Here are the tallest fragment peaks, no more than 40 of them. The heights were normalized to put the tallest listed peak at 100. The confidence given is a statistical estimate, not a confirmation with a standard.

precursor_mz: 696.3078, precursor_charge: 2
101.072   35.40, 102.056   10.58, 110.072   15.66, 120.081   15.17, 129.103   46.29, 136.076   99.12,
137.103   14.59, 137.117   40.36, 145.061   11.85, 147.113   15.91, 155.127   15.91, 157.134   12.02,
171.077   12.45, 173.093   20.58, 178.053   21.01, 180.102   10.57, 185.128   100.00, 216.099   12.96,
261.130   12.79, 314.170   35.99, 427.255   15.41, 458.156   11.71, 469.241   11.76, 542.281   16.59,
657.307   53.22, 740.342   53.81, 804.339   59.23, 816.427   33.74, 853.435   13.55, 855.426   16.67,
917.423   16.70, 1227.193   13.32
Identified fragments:
y(1) +R[Label:13C(6)15N(4)]: 185.13
y(2) +E: 314.17
y(3) +I: 427.26
y(4) +D: 542.28
y(5) +D: 657.31
y(6) +M[Oxidation]: 804.34
y(7) +L: 917.42
b(2) +GS: 145.06
y(6)-CH4SO: 740.34
y(7)-CH4SO: 853.44
b(5)-NH3: 458.16
Imm-E: 102.06
Putative peptide: GSTDNLM[Oxidation]DDIER[Label:13C(6)15N(4)]
Match confidence: near certain
Chemical formula: C47[13C]6H88N12[15N]4O25S | Calculated mass: 1390.5910 Da | Mass error: +7.2 ppm | Explained intensity: 46% | Bonds covered: 8 of 11 | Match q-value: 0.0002 | Stretches of unproven order: G1-S2, T3-N5

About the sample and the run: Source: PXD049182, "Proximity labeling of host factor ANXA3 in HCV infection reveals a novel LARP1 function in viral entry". The study looks for host proteins near annexin A3 (ANXA3) in hepatitis C virus-infected hepatoma cells, using BioID2 proximity labeling with SILAC quantification. ANXA3-BioID2 or BioID2-only cells, HCV-infected or uninfected, were biotin-labeled. The proteins had been digested by trypsin. How were the spectra acquired? On Q Exactive, using HCD.